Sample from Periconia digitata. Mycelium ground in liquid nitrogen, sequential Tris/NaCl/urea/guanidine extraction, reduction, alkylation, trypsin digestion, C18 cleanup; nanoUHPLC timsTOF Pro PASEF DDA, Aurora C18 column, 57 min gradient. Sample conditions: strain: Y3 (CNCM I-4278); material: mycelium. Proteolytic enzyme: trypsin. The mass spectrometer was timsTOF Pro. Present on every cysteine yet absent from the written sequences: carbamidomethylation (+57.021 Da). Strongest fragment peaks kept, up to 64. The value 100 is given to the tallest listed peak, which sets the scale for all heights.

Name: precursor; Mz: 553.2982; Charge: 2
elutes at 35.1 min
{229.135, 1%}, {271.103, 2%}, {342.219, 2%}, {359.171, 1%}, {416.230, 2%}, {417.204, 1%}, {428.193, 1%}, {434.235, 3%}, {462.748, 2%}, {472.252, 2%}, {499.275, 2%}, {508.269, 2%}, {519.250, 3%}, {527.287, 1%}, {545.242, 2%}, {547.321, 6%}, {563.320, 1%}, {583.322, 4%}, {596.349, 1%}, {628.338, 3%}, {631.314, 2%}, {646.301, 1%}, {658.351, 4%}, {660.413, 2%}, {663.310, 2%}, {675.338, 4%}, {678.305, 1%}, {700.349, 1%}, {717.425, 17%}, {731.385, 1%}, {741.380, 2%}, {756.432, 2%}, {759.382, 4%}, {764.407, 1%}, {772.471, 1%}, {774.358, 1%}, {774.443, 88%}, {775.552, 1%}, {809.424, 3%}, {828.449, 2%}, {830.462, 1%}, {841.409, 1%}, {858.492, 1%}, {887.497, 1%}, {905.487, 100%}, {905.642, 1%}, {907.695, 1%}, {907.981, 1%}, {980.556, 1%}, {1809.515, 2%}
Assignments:
434.235	y(3)
547.321	y(4)
660.413	y(5)
717.425	y(6)
774.443	y(7)
905.487	y(8)
416.230	y(3)-H2O
417.204	y(3)-NH3
756.432	y(7)-H2O
428.193	b(5)-H2O
359.171	int(LMGG)
Peptide call: SLMGGLLWTK - 99%
Monoisotopic mass: 1104.6002 Da; Precursor mass error: -16.5 ppm; Bond coverage: 6 of 9; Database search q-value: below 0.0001; Observed mass: 1104.582 Da; Residues the ladder does not order: S1-L2, W8-K10